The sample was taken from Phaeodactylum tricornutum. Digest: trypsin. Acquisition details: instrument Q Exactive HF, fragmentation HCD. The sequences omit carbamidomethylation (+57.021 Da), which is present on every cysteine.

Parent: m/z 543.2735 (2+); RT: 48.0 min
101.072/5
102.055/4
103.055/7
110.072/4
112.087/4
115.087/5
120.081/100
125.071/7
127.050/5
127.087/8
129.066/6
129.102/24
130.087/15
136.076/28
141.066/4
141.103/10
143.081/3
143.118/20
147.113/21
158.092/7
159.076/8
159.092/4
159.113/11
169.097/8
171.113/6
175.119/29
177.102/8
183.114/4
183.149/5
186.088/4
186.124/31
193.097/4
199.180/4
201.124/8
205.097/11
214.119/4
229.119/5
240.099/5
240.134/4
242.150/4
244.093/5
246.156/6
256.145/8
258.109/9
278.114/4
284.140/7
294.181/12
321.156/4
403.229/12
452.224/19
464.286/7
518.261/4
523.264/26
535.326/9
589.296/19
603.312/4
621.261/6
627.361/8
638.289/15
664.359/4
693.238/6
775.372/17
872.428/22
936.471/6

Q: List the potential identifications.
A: NVPWADVER [99%]

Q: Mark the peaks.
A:
- imm E, 102.055
- imm R-NH3, 112.087
- y1-NH3, 158.092
- imm W, 159.092
- y1, 175.119
- a2, 186.124
- b2, 214.119
- y3, 403.229
- y4, 518.261
- y5, 589.296
- y6, 775.372
- y7, 872.428

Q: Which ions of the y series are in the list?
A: y1, y3, y4, y5, y6 and y7.

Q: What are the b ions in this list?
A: b2.

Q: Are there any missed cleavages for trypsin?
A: No missed sites.